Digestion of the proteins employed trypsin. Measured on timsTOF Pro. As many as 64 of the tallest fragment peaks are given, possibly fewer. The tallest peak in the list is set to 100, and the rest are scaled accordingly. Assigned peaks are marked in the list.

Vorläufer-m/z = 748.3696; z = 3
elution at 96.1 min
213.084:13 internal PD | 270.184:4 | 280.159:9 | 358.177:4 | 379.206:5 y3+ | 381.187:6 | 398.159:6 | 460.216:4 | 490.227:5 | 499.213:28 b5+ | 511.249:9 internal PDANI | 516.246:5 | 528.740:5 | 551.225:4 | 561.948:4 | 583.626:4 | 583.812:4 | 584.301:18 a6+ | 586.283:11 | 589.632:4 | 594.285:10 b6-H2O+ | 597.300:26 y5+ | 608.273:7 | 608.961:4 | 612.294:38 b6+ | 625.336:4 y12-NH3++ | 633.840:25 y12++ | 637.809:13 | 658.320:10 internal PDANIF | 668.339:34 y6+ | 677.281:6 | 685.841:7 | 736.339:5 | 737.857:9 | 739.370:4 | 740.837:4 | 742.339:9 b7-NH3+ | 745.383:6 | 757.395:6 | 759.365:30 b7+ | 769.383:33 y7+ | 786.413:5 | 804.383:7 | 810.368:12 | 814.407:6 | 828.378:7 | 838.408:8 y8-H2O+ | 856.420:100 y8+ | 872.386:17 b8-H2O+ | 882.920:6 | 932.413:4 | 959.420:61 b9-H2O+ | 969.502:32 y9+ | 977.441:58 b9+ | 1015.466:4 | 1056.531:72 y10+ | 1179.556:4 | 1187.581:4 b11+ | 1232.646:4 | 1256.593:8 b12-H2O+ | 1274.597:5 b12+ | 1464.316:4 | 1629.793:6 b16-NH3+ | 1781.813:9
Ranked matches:
1. TPDANIFMSPISISTAFAMTK (more likely than not)
2. PSEANIFMSPISISTAFAMTK (less likely)
Neutral mass: 2242.087 Da